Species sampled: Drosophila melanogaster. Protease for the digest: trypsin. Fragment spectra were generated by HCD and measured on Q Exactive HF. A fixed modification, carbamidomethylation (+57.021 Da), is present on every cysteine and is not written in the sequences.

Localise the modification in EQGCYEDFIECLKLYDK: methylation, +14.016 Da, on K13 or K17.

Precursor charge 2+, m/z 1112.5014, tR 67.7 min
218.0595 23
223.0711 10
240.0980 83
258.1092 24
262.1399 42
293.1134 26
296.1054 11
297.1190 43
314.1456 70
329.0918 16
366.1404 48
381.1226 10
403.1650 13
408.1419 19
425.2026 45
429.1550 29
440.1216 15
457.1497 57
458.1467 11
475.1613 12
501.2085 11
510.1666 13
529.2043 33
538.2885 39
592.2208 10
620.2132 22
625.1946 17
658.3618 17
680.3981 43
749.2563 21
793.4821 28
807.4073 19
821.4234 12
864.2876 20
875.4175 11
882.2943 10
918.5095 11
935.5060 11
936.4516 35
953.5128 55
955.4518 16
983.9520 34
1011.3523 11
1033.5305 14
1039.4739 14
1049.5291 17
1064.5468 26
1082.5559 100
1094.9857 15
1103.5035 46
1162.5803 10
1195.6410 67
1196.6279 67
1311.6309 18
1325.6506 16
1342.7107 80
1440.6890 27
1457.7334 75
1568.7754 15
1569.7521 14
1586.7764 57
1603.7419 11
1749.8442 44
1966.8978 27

K13, not K17, is consistent with y2 at 262.1399, y3 at 425.2026 and y4 at 538.2885. Localized to K13: EQGCYEDFIECLK(+14.02)LYDK.

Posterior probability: 0.90
Peaks accounted for: {"int(GC)": 218.0595, "b2-H2O": 240.0980, "b2": 258.1092, "y2": 262.1399, "int(YE)": 293.1134, "b3-H2O": 297.1190, "int(GCY)": 381.1226, "int(IEC)": 403.1650, "int(YED)": 408.1419, "y3": 425.2026, "b4-H2O": 457.1497, "b4": 475.1613, "int(GCYE)": 510.1666, "y4": 538.2885, "b5-H2O": 620.2132, "y5": 680.3981, "b6-H2O": 749.2563, "y6": 793.4821, "b7-H2O": 864.2876, "y13++": 875.4175, "b7": 882.2943, "y7-H2O": 935.5060, "y7": 953.5128, "y15++": 983.9520, "b8-H2O": 1011.3523, "y16-NH3++": 1039.4739, "y8-H2O": 1064.5468, "y8": 1082.5559, "precursor-H2O++": 1103.5035, "y9": 1195.6410, "y10": 1342.7107, "y11": 1457.7334, "y12-H2O": 1568.7754, "y12-NH3": 1569.7521, "y12": 1586.7764, "y13": 1749.8442, "y15": 1966.8978}